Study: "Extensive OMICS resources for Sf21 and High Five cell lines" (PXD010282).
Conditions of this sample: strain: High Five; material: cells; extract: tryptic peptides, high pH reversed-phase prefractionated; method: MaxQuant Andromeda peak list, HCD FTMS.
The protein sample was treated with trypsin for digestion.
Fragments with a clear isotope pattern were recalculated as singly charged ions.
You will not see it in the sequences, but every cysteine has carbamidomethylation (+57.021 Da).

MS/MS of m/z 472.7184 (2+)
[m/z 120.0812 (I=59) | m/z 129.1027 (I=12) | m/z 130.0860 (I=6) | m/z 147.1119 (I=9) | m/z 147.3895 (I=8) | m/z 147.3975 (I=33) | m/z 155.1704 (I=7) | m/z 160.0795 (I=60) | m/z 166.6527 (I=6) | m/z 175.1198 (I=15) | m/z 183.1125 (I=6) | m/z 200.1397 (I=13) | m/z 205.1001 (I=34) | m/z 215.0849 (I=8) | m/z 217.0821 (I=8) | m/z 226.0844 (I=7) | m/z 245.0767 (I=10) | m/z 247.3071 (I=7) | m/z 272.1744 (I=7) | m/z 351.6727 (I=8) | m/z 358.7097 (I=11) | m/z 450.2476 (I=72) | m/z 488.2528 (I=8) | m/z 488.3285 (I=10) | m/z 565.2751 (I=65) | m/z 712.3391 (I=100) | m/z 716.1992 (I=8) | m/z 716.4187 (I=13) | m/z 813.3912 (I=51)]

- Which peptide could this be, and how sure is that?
  * MTFDFAGR (0.99)

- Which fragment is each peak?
  120.0812 = immonium F | 175.1198 = y1 | 205.1001 = a2 | 215.0849 = b2-H2O | 450.2476 = y4 | 565.2751 = y5 | 712.3391 = y6 | 813.3912 = y7

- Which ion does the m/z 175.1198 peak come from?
  The signal at m/z 175.1198 corresponds to y1, namely the last residue (R), charge 1+.

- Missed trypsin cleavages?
  Zero missed sites.

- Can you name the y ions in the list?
  y1, y4, y5, y6 and y7.

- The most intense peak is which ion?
  Assignment for m/z 712.3391: y6, i.e. the last 6 residues (FDFAGR), charge 1+.